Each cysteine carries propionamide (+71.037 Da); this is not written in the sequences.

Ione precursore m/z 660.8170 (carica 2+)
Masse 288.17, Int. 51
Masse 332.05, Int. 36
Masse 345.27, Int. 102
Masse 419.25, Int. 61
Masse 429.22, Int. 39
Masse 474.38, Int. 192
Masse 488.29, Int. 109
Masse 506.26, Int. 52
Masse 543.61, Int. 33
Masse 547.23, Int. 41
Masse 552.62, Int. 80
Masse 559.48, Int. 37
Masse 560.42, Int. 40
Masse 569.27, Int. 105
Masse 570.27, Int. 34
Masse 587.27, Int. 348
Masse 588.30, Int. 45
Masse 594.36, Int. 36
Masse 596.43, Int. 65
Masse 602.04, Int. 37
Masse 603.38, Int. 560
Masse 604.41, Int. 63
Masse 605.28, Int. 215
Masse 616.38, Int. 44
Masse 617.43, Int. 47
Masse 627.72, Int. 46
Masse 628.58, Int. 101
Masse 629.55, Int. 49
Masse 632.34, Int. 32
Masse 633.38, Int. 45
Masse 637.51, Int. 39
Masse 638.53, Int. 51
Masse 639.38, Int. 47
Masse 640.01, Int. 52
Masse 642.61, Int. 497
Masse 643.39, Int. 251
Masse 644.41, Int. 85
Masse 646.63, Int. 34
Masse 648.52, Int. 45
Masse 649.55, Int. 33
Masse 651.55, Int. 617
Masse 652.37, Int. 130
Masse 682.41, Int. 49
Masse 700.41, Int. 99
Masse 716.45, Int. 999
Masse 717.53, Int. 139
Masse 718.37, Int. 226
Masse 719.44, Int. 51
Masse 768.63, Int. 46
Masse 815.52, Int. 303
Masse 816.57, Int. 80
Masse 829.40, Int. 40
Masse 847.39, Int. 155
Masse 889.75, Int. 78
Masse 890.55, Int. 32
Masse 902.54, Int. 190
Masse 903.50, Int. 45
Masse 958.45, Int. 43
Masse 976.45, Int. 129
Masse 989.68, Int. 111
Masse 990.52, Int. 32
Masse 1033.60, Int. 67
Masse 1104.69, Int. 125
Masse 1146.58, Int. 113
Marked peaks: 288.17 y2+ +LR, 345.27 y3+ +G, 474.38 y4+ +E, 603.38 y5+ +E, 716.45 y6+ +I, 815.52 y7+ +V, 902.54 y8+ +S, 989.68 y9+ +S, 1104.69 y10+ +D, 332.05 b3+ +DTD, 419.25 b4+ +S, 506.26 b5+ +S, 605.28 b6+ +V, 718.37 b7+ +I, 847.39 b8+ +E, 976.45 b9+ +E, 1033.60 b10+ +G, 1146.58 b11+ +L, 488.29 b5-H2O+, 587.27 b6-H2O+, 700.41 b7-H2O+, 829.40 b8-H2O+, 958.45 b9-H2O+, 651.55 precursor-H2O++, 588.30 b6-H2O+ 13C, 604.41 y5+ 13C, 717.53 y6+ 13C, 719.44 b7+ 13C, 816.57 y7+ 13C, 903.50 y8+ 13C, 990.52 y9+ 13C
Proposed peptide: DTDSSVIEEGLR (confidence 99%)
Chemical formula: C53H89N15O24; Theoretical neutral mass: 1319.6205 Da; Source protein: CoA enzyme activase (CD630_17690, Q186X9)

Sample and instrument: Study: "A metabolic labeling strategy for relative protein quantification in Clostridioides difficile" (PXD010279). The sample material stems from Clostridioides difficile 630. Enzymatic digestion was performed using trypsin. Instrument: LTQ Orbitrap Velos; fragmentation: CID. Expect fragment mass errors of up to 0.5 m/z.